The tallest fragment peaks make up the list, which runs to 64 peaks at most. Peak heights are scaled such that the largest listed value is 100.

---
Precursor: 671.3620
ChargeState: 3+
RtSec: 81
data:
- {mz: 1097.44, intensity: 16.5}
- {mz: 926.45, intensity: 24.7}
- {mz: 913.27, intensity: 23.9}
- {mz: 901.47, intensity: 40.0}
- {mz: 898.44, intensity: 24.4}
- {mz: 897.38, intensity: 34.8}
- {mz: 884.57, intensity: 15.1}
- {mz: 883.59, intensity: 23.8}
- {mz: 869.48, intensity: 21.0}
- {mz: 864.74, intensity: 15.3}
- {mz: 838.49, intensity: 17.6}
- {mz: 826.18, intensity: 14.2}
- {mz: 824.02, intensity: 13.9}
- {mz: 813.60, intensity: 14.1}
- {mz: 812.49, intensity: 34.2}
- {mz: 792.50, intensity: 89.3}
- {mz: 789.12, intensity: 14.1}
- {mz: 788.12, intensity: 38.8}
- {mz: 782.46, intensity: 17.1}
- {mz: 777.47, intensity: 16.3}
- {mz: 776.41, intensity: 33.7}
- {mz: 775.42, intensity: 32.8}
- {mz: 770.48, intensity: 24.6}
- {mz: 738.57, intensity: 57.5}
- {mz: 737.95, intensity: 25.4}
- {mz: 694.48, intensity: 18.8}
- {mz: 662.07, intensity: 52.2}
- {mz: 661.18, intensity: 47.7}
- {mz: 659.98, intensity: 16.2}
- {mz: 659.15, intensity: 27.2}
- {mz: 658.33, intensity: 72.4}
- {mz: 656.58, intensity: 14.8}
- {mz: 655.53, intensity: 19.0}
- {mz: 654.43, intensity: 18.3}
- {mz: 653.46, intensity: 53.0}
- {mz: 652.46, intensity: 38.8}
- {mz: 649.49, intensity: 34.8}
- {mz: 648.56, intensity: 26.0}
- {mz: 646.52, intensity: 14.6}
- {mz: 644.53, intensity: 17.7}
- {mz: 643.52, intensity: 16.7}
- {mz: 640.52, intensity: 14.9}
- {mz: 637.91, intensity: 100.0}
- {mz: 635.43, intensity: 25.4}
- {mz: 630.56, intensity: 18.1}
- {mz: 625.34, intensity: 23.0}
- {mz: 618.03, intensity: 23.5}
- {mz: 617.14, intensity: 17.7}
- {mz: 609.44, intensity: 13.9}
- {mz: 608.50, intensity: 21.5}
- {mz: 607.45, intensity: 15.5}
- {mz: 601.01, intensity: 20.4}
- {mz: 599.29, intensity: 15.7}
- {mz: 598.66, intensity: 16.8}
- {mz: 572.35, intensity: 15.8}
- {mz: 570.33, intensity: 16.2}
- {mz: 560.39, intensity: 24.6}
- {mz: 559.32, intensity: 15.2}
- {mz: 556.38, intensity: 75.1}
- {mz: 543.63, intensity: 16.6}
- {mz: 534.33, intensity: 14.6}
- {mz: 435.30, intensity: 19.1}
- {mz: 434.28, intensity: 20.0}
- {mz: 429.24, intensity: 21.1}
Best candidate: SVEIPVIYGGAGGPDLAAVAR
Estimated probability: 0.90
PTMs: none | Elemental formula: C90H146N24O28 | Cleavages seen: 8 of 20 | Observed mass: 2011.064 Da
What each peak is:
b4	429.24
y13^2+	556.38
b12^2+	572.35
b13^2+	601.01
b6	625.34
y14^2+	637.91
b14^2+	649.49
y15^2+	694.48
b7	738.57
y17^2+	792.50
y8	812.49
y8 isotope	813.60
y9	869.48
b8	901.47
y10	926.45

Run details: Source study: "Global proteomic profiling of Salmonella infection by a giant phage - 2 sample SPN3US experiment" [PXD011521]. Cleaved with trypsin. MS instrument: LTQ Orbitrap Velos. Low-resolution MS/MS; allow 0.5 m/z on fragment masses.